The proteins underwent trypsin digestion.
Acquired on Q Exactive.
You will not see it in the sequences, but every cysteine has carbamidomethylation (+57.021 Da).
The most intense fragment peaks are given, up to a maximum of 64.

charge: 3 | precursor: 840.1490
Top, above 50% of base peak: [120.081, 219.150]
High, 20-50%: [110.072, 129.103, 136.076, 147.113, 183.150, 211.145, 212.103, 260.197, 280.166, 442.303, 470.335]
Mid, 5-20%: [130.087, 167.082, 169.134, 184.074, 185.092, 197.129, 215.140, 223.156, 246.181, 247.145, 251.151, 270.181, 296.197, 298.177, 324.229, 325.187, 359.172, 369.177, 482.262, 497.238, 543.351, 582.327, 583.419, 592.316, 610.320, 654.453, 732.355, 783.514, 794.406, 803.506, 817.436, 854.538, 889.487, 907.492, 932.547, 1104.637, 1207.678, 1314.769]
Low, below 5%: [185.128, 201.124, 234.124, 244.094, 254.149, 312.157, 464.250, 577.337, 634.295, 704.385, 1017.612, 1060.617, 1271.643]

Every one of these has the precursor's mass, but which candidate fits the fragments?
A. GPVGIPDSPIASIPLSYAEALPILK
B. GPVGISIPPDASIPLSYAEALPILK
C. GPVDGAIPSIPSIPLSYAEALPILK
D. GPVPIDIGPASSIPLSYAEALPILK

Candidate C. The number of matched b and y ions is 10 for A, 10 for B, 15 for C and 10 for D.

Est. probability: 90%
Ion assignments: 129.103 -> y1-H2O, 130.087 -> y1-NH3, 136.076 -> immonium Y, 147.113 -> y1, 244.094 -> int DGA, 254.149 -> b3, 260.197 -> y2, 280.166 -> int IPS-H2O, 298.177 -> int IPS, 312.157 -> int PVD, 324.229 -> int IPL, 369.177 -> b4, 470.335 -> y4, 482.262 -> int PSIPS, 497.238 -> b6, 582.327 -> a7, 583.419 -> y5, 592.316 -> b7-H2O, 610.320 -> b7, 654.453 -> y6, 794.406 -> b9, 854.538 -> y8, 889.487 -> b10-H2O, 907.492 -> b10, 1017.612 -> y9, 1104.637 -> y10, 1314.769 -> y12